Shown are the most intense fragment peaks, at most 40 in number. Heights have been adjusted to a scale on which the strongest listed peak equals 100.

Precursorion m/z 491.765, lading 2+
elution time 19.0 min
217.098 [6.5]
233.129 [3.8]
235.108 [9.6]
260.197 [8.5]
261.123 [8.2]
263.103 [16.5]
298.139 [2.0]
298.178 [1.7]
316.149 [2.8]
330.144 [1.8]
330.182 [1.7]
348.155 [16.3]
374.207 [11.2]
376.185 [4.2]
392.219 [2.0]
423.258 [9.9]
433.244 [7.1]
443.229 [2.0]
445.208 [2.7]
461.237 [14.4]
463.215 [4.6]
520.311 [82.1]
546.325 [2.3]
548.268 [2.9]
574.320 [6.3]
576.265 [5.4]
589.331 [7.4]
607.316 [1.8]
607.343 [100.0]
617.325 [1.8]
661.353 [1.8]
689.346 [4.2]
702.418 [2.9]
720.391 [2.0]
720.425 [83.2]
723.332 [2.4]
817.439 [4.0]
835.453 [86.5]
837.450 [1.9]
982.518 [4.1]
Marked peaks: 260.197 is y2 | 423.258 is y3 | 520.311 is y4 | 607.343 is y5 | 720.425 is y6 | 835.453 is y7 | 263.103 is b2 | 376.185 is b3 | 463.215 is b4 | 723.332 is b6 | 589.331 is y5-18 | 702.418 is y6-18 | 817.439 is y7-18 | 445.208 is b4-18 | 235.108 is a2 | 982.518 is p | 233.129 is internal PY-28 | 261.123 is internal PY | 298.139 is internal DIS-18 | 316.149 is internal DIS | 330.144 is internal SPY-18 | 348.155 is internal SPY | 374.207 is internal PYL | 461.237 is internal ISPY
Sequences that fit:
  FDISPYLK | 0.99
Chemical formula: C48H71N9O13
Calculated mass: 981.5171 Da
Bonds covered: 6 of 7
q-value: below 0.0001
Protein: beta-galactosidase (Amuc_0824, B2UQC2)
Location: 210-217
Species: Akkermansia muciniphila
Residues the ladder does not order: L7-K8

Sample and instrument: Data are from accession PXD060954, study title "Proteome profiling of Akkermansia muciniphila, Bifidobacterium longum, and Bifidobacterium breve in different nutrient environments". The biological source of the sample is Akkermansia muciniphila ATCC BAA-835. Experimental condition: strain: ATCC BAA-835; treatment: monoculture; medium: BHI base medium; material: cell pellet; time: 24 h. Protease: trypsin. The instrument in this experiment was timsTOF Pro.